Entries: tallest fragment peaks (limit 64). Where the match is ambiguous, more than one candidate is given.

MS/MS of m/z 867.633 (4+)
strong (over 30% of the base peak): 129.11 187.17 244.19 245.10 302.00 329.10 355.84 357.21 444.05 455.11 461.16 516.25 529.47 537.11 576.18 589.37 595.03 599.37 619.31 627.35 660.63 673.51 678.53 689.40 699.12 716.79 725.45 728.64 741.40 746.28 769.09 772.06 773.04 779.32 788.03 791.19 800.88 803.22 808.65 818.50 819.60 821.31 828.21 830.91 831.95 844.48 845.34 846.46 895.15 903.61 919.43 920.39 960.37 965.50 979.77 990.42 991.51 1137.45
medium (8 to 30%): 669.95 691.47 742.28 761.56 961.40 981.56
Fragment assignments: 329.10 a3, 357.21 b3, 461.16 y4, 516.25 b10^2+, 576.18 y5, 689.40 y6, 746.28 b7, 761.56 y14^2+, 845.34 b8, 919.43 y8, 920.39 y8 M+1, 960.37 b9, 961.40 b9 M+1, 990.42 y9, 991.51 y9 M+1, 1137.45 y10
Suggested sequence: KEVSNSTVDADNGAS(ph)DFEAGQQFATELDQGEK (90%)
Cleavages seen: 12 of 31
Neutral mass: 3466.503 Da
Order not shown by the fragments: K1-V3, S4-T7, D11-E18, A19-Q22, T25-E26, Q29-K32

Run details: Material from Saccharomyces cerevisiae was analysed. Protease: trypsin. Acquisition was done on Orbitrap Fusion Lumos. Fragment tolerance: 0.5 m/z.